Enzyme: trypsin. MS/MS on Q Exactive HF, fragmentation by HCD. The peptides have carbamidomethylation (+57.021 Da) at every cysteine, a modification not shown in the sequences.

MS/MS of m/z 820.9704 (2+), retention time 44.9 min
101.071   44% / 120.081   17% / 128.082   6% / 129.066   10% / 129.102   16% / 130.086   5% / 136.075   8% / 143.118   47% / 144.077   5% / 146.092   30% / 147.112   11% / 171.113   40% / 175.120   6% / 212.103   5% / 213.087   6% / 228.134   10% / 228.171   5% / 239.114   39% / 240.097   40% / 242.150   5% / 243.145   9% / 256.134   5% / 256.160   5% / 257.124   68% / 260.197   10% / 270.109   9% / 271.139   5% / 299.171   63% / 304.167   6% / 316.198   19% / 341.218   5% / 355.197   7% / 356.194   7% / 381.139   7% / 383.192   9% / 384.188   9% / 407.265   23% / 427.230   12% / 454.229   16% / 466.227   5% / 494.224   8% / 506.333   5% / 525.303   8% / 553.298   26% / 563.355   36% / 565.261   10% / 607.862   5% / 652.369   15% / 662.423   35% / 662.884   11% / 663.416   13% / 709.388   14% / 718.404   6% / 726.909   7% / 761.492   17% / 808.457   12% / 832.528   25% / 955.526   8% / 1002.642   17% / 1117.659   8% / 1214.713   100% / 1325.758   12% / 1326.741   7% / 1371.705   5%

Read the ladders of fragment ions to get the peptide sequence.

The precursor is at m/z 820.9704, its charge is 2+, and its neutral mass is 1639.926 Da.

The y ions, taken from the C-terminus, build up from water plus a proton (19.018):
y1 147.112: +128.094 = K
y2 260.197: +113.085 = L/I
y3 407.265: +147.068 = F
y4 506.333: +99.068 = V
y5 563.355: +57.022 = G
y6 662.423: +99.068 = V
y7 761.492: +99.069 = V
y8 832.528: +71.036 = A
y10 1002.642: +170.114 = possibly A + V, or G + L/I (order not shown)
y11 1117.659: +115.017 = D
y12 1214.713: +97.054 = P
Mass difference, last y ion to MH+: 426.22 = an unassigned stretch

The b ions, taken from the N-terminus, build up from a proton (1.007):
b2 171.113: +170.106 = possibly A + V, or G + L/I (order not shown)
b3 299.171: +128.058 = Q
b4 427.230: +128.059 = Q

So far the sequence reads [170.106 Da]QQPD[170.114 Da]AVVGVFLK, with masses in place of the unread parts. L = Leu or Ile.

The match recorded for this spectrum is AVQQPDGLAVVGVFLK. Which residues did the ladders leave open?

170.106 Da is AV, whose residues add up to 170.106.
170.114 Da is GL, whose residues add up to 170.106.
Total: 1639.930 Da calculated, 1639.926 Da from the precursor.

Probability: 99%
Explained peaks: y12 at 1214.713; internal QQ at 257.124; b3 at 299.171; a2 at 143.118; Imm-Q at 101.071; b2 at 171.113; y5 at 563.355; y6 at 662.423; internal PDGLAV at 553.298; y8 at 832.528; y3 at 407.265; y10 at 1002.642; y7 at 761.492; Imm-F at 120.081; internal PDGLA at 454.229; y1-H2O at 129.102; b4 at 427.230; y13-H2O++ at 662.884; y1 at 147.112; y2 at 260.197; internal VQ at 228.134; internal PDG at 270.109; internal PDGL at 383.192; y11 at 1117.659; y14-H2O++ at 726.909; internal VQQ at 356.194; internal PD at 213.087; internal GVF at 304.167; y1-NH3 at 130.086; y4 at 506.333; internal GLA at 242.150; y12++ at 607.862; internal GLAV at 341.218